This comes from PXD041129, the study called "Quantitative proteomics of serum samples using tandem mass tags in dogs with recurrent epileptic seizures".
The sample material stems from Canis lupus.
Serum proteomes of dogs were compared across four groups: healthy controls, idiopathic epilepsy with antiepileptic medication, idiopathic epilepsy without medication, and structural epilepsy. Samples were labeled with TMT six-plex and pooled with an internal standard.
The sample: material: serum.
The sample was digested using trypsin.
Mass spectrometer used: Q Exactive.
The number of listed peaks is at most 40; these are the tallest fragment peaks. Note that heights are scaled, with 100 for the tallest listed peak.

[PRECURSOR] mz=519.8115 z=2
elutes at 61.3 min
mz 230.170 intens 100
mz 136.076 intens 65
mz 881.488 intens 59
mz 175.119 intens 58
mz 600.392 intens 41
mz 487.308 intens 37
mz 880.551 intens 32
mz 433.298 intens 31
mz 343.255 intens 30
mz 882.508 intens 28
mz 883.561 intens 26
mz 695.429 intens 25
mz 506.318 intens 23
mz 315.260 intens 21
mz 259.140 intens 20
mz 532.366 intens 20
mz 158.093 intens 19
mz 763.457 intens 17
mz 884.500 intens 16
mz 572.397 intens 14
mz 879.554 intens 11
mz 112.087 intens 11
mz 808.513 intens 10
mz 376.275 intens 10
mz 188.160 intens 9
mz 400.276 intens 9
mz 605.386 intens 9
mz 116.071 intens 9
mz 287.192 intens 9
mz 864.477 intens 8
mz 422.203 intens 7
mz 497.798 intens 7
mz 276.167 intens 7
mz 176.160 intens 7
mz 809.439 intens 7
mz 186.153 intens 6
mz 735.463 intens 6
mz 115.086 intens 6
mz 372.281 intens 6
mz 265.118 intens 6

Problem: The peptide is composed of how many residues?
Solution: Number of residues: 7.

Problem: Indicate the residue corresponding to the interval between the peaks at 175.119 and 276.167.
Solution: Between the peaks lies a gap of 101.048, matching threonine (T), for which the residue mass is 101.048.

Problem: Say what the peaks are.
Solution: 175.119 is y1 +R; 276.167 is y2 +T; 287.192 is b1 +[TMT6plex]-G; 400.276 is b2 +L; 487.308 is b3 +S; 600.392 is b4 +L; 763.457 is b5 +Y; 158.093 is y1-NH3; 259.140 is y2-NH3; 422.203 is y3-NH3; 372.281 is a2; 572.397 is a4; 735.463 is a5; 112.087 is immonium R-NH3; 136.076 is immonium Y; 230.170 is cleaved tag

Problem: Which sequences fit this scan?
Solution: [TMT6plex]-GLSLYTR (0.99)

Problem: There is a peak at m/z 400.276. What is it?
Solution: Peak m/z 400.276 -> b2: the first 2 residues (GL), charge 1+.

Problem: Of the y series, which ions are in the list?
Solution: y1 and y2.